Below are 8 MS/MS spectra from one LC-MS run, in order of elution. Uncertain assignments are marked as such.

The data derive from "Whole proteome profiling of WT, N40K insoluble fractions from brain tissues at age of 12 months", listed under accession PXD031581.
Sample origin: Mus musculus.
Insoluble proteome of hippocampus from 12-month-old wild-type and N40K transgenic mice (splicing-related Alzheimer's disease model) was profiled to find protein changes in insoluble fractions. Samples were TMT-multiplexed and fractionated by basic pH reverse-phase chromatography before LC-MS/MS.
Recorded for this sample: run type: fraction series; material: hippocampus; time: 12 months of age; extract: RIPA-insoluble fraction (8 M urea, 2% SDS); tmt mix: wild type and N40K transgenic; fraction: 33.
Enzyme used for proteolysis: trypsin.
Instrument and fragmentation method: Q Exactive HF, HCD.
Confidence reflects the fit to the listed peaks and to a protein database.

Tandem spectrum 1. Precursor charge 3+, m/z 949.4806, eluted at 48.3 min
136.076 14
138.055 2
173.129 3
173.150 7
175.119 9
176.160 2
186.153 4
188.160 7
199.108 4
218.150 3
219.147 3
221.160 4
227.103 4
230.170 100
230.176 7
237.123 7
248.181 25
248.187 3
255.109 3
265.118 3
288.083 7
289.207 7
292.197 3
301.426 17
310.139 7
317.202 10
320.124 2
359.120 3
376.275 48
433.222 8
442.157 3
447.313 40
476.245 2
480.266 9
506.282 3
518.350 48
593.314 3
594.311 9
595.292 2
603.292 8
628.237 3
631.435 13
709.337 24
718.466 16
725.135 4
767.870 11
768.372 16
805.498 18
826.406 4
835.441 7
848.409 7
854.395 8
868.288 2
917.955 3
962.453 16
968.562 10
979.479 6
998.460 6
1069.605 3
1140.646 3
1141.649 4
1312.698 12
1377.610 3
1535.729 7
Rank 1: [TMT6plex]-SYNDRNPETLN[Deamidated]GDATYSSLAAK[TMT6plex]
Confidence: very likely
Other candidates: nothing close
Precursor mass error: +2.2 ppm
Peak annotations: 376.275: y1, 447.313: y2, 518.350: y3, 631.435: y4, 718.466: y5, 805.498: y6, 968.562: y7, 1069.605: y8, 1140.646: y9, 1312.698: y11, 317.202: b1, 480.266: b2, 594.311: b3, 709.337: b4, 433.222: b5^2, 979.479: b6, 603.292: b8^2, 767.870: b11^2, 848.409: b5-NH3, 962.453: b6-NH3, 289.207: a1, 199.108: internal-PE-CO, 227.103: internal-PE, 237.123: internal-TY-CO, 265.118: internal-TY, 288.083: internal-N[Deamidated]GD, 359.120: internal-N[Deamidated]GDA, 136.076: immonium Y, 230.170: intact tag, 768.372: b11^2 isotope, 1141.649: y9 isotope

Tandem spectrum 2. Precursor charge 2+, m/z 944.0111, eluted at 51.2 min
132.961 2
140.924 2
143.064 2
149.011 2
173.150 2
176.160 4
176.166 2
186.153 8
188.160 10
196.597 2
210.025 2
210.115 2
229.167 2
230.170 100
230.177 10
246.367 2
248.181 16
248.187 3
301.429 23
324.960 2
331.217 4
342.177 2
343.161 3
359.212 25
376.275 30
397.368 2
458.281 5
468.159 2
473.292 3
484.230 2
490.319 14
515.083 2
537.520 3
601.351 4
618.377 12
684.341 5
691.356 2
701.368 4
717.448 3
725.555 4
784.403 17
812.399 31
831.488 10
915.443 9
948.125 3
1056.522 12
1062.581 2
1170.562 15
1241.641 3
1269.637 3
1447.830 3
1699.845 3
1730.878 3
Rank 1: [TMT6plex]-EVD[Dehydrated]EQMLNVQNK[TMT6plex]
Confidence: likely
Other candidates: [TMT6plex]-EVDE[Dehydrated]QMLNVQNK[TMT6plex] (long shot)
Localization is not certain.
Peak annotations, assuming the first: 376.275: y1, 490.319: y2, 618.377: y3, 717.448: y4, 831.488: y5, 359.212: b1, 458.281: b2, 684.341: b4, 812.399: b5, 1056.522: b7, 1170.562: b8, 1269.637: b9, 473.292: y2-NH3, 601.351: y3-NH3, 331.217: a1, 784.403: a5, 1241.641: a9, 342.177: internal-NVQ, 230.170: intact tag

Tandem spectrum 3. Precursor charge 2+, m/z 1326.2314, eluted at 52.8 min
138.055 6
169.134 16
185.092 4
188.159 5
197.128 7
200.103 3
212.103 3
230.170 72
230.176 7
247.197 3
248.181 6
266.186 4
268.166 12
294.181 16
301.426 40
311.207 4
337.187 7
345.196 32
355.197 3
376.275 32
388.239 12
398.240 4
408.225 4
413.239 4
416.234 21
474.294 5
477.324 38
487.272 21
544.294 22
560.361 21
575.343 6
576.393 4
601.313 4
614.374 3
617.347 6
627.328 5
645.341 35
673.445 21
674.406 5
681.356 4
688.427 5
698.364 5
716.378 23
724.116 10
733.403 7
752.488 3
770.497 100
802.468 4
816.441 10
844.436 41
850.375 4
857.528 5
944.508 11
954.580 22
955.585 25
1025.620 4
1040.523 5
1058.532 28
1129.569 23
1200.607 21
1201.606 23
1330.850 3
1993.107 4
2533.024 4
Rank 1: [TMT6plex]-DAAGTAQVDAAPVASAAPSPPVTK[TMT6plex] isolated at M+1
Confidence: near certain
Other candidates: nothing close
Peak annotations: 376.275: y1, 477.324: y2, 576.393: y3, 673.445: y4, 770.497: y5, 857.528: y6, 954.580: y7, 1025.620: y8, 345.196: b1, 416.234: b2, 487.272: b3, 544.294: b4, 645.341: b5, 716.378: b6, 844.436: b7, 1058.532: b9, 1129.569: b10, 1200.607: b11, 752.488: y5-H2O, 627.328: b5-H2O, 698.364: b6-H2O, 1040.523: b9-H2O, 388.239: a2, 617.347: a5, 816.441: a7, 169.134: internal-PV-CO, 185.092: internal-PS, 197.128: internal-PV, 200.103: internal-AQ, 268.166: internal-APV, 294.181: internal-PPV, 355.197: internal-PVAS, 230.170: intact tag, 955.585: y7 isotope, 1201.606: b11 isotope

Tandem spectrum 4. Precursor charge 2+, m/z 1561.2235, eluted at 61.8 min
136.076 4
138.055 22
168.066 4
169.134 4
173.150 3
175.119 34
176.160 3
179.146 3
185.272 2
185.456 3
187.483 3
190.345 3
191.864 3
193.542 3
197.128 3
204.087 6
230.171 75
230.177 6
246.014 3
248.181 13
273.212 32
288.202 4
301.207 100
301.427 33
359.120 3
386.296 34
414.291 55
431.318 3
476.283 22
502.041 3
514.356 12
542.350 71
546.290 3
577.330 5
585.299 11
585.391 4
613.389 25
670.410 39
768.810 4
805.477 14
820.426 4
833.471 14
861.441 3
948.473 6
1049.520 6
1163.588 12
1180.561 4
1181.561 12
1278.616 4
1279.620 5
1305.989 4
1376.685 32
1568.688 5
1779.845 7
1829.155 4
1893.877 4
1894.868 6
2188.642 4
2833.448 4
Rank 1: [TMT6plex]-AIQAGYSQDDEC[Carbamidomethyl]IPVM[Oxidation]TSSN[Deamidated]MTSTIR
Confidence: toss-up
Other candidates: [TMT6plex]-AIQAGYSQDDEC[Carbamidomethyl]IPVM[Oxidation]TSSNMTSTIR isolated at M+1 (long shot); [TMT6plex]-AIQAGYSQDDEC[Carbamidomethyl]IPVMTSSNM[Oxidation]TSTIR isolated at M+1 (long shot); [TMT6plex]-AIQAGYSQDDEC[Carbamidomethyl]IP[Oxidation]VMTSSNMTSTIR isolated at M+1 (long shot)
Peak annotations, assuming the first: 175.119: y1, 288.202: y2, 476.283: y4, 577.330: y5, 301.207: b1, 414.291: b2, 542.350: b3, 613.389: b4, 670.410: b5, 833.471: b6, 1163.588: b9, 1278.616: b10, 273.212: a1, 386.296: a2, 514.356: a3, 585.391: a4, 805.477: a6, 169.134: internal-PV-CO, 197.128: internal-PV, 359.120: internal-QDD, 136.076: immonium Y, 230.171: intact tag, 1279.620: b10 isotope

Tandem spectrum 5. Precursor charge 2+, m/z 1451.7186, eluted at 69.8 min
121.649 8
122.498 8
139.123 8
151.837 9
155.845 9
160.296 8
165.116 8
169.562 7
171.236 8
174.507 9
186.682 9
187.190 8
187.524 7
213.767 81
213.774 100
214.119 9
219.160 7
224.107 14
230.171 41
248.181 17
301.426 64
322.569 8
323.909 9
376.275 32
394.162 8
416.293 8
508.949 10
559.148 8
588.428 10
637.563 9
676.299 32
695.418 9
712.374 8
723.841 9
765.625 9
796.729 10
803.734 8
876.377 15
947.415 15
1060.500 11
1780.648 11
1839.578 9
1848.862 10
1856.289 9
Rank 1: [TMT6plex]-TDDDAEAIC[Carbamidomethyl]SM[Oxidation]C[Carbamidomethyl]NALTTAQIVK[TMT6plex] isolated at M+1
Confidence: very likely
Other candidates: nothing close
Peak annotations: 376.275: y1, 588.428: y3, 676.299: b4, 876.377: b6, 947.415: b7, 1060.500: b8, 230.171: intact tag

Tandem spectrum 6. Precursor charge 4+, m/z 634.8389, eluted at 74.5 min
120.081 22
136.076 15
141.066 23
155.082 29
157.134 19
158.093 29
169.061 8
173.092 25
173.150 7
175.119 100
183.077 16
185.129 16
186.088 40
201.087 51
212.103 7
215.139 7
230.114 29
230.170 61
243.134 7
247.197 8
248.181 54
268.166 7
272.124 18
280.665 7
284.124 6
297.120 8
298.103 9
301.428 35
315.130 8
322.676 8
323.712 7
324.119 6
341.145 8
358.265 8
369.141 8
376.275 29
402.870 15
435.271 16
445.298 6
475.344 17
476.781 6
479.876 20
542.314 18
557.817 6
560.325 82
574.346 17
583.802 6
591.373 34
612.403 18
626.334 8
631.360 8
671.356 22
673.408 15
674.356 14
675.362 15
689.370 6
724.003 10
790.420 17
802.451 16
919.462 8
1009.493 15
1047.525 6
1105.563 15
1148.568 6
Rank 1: [TMT6plex]-KSDLEANAEALTQETDFLRR
Confidence: very likely
Other candidates: nothing close
Precursor mass error: +5.2 ppm
Peak annotations: 175.119: y1, 591.373: y4, 675.362: y11^2, 358.265: b1, 445.298: b2, 560.325: b3, 280.665: b3^2, 673.408: b4, 802.451: b5, 158.093: y1-NH3, 574.346: y4-NH3, 689.370: y5-NH3, 790.420: y6-NH3, 919.462: y7-NH3, 1047.525: y8-NH3, 1148.568: y9-NH3, 542.314: b3-H2O, 272.124: internal-AEA, 297.120: internal-EAN-H2O, 315.130: internal-EAN, 120.081: immonium F, 230.170: intact tag

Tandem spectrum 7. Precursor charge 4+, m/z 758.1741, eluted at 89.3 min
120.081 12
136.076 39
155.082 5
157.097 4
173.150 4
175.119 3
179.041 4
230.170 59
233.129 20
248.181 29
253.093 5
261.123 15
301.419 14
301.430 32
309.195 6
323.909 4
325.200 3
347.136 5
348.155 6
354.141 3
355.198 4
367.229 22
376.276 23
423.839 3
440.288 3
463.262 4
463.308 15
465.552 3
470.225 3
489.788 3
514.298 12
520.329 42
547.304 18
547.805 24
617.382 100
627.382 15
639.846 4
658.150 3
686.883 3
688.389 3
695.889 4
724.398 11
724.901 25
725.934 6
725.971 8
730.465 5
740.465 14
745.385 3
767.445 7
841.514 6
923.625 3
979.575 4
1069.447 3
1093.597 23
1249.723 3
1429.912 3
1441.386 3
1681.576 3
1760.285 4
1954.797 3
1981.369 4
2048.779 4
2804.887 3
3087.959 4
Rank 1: [TMT6plex]-HFILTHDPSLGIYNSPYIIPGSK[TMT6plex] isolated at M+2
Confidence: likely
Other candidates: [TMT6plex]-HFILTHDPSLGIYN[Deamidated]SPYIIPGSK[TMT6plex] isolated at M+1 (long shot)
A deamidated peptide is hard to tell from a heavier isotope of the unmodified one.
Peak annotations, assuming the first: 376.276: y1, 463.308: y2, 520.329: y3, 617.382: y4, 309.195: y4^2, 730.465: y5, 367.229: b1, 514.298: b2, 627.382: b3, 740.465: b4, 841.514: b5, 489.788: b6^2, 1093.597: b7, 547.304: b7^2, 695.889: b10^2, 724.398: b11^2, 686.883: b10-H2O^2, 155.082: internal-PG, 233.129: internal-PY-CO, 253.093: internal-HD, 261.123: internal-PY, 348.155: internal-SPY, 354.141: internal-THD, 355.198: internal-PSLG, 120.081: immonium F, 136.076: immonium Y, 230.170: intact tag, 547.805: b7^2 isotope, 724.901: b11^2 isotope

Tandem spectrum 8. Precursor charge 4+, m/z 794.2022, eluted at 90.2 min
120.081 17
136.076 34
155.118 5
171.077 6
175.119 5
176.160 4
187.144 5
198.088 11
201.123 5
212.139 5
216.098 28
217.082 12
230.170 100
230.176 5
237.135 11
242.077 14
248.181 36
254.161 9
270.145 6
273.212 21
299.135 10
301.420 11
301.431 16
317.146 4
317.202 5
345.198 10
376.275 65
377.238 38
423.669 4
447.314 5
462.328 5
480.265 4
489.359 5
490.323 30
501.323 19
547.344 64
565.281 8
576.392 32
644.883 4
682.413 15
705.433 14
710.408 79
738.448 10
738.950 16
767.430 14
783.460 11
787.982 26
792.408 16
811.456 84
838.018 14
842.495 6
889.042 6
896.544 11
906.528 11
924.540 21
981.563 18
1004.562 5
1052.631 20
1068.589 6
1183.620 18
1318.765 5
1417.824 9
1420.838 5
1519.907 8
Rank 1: [TMT6plex]-FIGYTLGSDTNTVVGLPRPIHESIK[TMT6plex] isolated at M+1
Confidence: very likely
Other candidates: nothing close
Peak annotations: 376.275: y1, 489.359: y2, 576.392: y3, 705.433: y4, 842.495: y5, 1052.631: y7, 738.448: y11^2, 787.982: y12^2, 377.238: b1, 490.323: b2, 547.344: b3, 710.408: b4, 811.456: b5, 924.540: b6, 981.563: b7, 1068.589: b8, 1183.620: b9, 644.883: y9-NH3^2, 906.528: b6-H2O, 462.328: a2, 682.413: a4, 783.460: a5, 896.544: a6, 198.088: internal-TN-H2O, 201.123: internal-TV, 216.098: internal-TN, 217.082: internal-DT, 254.161: internal-PR, 299.135: internal-TNT-H2O, 317.146: internal-TNT, 120.081: immonium F, 136.076: immonium Y, 230.170: intact tag, 738.950: y11^2 isotope